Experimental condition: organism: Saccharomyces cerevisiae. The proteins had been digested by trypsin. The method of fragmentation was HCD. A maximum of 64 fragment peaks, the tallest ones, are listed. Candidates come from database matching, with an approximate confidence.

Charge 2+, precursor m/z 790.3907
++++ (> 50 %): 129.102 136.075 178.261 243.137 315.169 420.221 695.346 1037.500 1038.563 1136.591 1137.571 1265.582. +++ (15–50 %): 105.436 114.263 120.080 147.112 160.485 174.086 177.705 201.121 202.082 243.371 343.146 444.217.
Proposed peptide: NSLEVNDIFQSWK (confidence 0.99)
Mass error: -0.6 ppm | Neutral mass: 1578.767 Da | Order taken from the database: N1-S2, N6-I8, F9-Q10, S11-W12
Ion assignments: {"120.08": "imm. F", "129.10": "y1-H2O", "147.11": "y1", "174.09": "a2", "201.12": "internal SL", "202.08": "b2", "315.17": "b3", "420.22": "y3", "444.22": "b4", "695.35": "y5", "1037.50": "y8", "1136.59": "y9"}